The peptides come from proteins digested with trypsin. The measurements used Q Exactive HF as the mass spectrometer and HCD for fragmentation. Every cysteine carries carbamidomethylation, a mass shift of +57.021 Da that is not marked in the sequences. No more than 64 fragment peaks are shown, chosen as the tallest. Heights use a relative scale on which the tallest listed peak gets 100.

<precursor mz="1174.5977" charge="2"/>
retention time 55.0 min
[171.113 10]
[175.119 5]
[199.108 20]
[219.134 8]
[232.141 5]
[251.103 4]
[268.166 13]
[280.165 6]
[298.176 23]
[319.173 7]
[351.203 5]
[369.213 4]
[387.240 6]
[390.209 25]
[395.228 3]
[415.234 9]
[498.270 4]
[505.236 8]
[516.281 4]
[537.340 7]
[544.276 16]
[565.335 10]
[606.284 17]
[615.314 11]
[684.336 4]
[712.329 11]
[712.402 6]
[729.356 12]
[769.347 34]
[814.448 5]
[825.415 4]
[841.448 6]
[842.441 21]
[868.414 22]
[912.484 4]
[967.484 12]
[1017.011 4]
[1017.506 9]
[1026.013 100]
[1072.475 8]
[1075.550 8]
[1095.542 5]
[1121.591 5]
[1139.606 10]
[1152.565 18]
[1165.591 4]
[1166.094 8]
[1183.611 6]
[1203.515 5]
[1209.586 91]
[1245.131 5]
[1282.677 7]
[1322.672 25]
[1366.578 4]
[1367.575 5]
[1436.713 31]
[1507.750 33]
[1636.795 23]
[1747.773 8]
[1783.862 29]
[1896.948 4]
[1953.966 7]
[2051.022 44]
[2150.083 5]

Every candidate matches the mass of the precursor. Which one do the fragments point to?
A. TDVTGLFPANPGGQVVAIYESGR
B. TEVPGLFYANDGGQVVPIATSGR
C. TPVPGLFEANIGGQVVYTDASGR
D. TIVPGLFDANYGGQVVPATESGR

Option C: TPVPGLFEANIGGQVVYTDASGR. For the b and y ions, the match counts are 5 for A, 3 for B, 31 for C and 3 for D.

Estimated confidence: firm, 99%
Marked peaks: 171.113 is a2, 175.119 is y1, 199.108 is b2, 232.141 is y2, 268.166 is PGL internal, 280.165 is b3-H2O, 298.176 is b3, 319.173 is y3, 351.203 is PVPG internal, 390.209 is y4, 395.228 is b4, 415.234 is PGLF internal, 505.236 is y5, 537.340 is a6, 544.276 is PGLFE internal, 565.335 is b6, 606.284 is y6, 615.314 is PGLFEA internal, 712.402 is b7, 769.347 is y7, 841.448 is b8, 868.414 is y8, 912.484 is b9, 967.484 is y9, 1017.011 is y20-H2O^2, 1017.506 is y20-NH3^2, 1026.013 is y20^2, 1075.550 is y21^2, 1095.542 is y10, 1121.591 is b11-H2O, 1139.606 is b11, 1152.565 is y11, 1165.591 is precursor-H2O^2, 1166.094 is precursor-NH3^2, 1209.586 is y12, 1322.672 is y13, 1436.713 is y14, 1507.750 is y15, 1636.795 is y16, 1783.862 is y17, 1896.948 is y18, 1953.966 is y19, 2051.022 is y20, 2150.083 is y21